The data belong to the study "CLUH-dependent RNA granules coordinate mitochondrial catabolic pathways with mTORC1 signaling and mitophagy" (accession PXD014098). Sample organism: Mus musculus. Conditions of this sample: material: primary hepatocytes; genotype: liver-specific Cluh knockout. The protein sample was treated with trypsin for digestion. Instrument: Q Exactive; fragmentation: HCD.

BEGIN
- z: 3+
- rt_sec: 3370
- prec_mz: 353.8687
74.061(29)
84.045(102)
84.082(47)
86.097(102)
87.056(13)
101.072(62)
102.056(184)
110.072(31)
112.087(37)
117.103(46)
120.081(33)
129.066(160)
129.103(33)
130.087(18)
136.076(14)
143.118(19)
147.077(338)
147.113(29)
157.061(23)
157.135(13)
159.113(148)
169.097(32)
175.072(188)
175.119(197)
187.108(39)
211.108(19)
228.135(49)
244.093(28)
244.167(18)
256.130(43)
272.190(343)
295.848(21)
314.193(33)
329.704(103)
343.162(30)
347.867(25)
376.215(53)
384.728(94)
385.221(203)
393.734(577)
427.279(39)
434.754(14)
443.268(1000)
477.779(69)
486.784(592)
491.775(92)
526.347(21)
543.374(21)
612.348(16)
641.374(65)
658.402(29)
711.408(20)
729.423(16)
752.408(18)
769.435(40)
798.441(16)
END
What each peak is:
175.119 y1
543.374 y4
272.190 y4^2+
658.402 y5
329.704 y5^2+
393.734 y6^2+
443.268 y7^2+
295.848 y7^3+
486.784 y8^2+
175.072 b2
314.193 y2-NH3
427.279 y3-NH3
526.347 y4-NH3
641.374 y5-NH3
769.435 y6-NH3
384.728 y6-H2O^2+
385.221 y6-NH3^2+
434.754 y7-NH3^2+
477.779 y8-H2O^2+
157.061 b2-H2O
256.130 b3-H2O
147.077 a2
347.867 prec-H2O^3+
159.113 int. SV-CO
169.097 int. SV-H2O
187.108 int. SV
228.135 int. VQ
244.093 int. QD
343.162 int. VQD
84.045 immonium Q-NH3
86.097 immonium L/I
101.072 immonium Q
112.087 immonium R-NH3
Proposed peptide: SSVQDVLRR
Confidence: very high
Modified residues: none | Monoisotopic mass: 1058.5833 Da | Intensity explained: 83% | Bonds covered: 6 of 8 | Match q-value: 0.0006 | Protein: Aminomethyltransferase, mitochondrial (Amt, Q8CFA2) | Taxon: Mus musculus | Residues the ladder does not order: V6-R8